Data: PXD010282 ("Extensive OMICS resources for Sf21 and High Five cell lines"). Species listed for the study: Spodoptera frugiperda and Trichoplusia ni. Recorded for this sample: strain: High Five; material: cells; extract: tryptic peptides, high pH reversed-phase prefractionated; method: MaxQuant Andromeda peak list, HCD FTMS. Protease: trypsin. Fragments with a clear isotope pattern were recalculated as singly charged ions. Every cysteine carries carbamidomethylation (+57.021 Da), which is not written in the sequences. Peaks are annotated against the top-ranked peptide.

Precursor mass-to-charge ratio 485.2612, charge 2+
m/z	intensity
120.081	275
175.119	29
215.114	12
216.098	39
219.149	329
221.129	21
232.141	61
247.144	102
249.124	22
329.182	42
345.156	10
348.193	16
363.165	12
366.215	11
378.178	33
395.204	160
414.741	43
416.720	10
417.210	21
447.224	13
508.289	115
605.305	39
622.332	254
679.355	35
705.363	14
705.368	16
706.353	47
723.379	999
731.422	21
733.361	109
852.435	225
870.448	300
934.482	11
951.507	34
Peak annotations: 723.379 y6, 219.149 a2, 870.448 y7, 120.081 imm(F), 622.332 y5, 852.435 y7-18, 395.204 y3, 508.289 y4, 247.144 b2, 232.141 y2, 706.353 y6-17, 329.182 TNL internal, 605.305 y5-17, 216.098 TN internal, 378.178 y3-17, 175.119 y1, 249.124 FT internal, 221.129 FT-28 internal, 705.368 y6-18, 348.193 b3, 215.114 y2-17, 363.165 FTN internal, 345.156 FTN-18 internal
Peptide: VFTNLYGR
Match probability: 99%
Modifications: none
Chemical formula: C45H68N12O12
Monoisotopic mass: 968.5080 Da
Mass error: -0.1 ppm
Protein match: NADH dehydrogenase [ubiquinone] flavoprotein 1, mitochondrial (LOC113501038, A0A7E5WCD1)
Protein's organism: Trichoplusia ni
Measured neutral mass: 968.508 Da
Order not shown by the fragments: none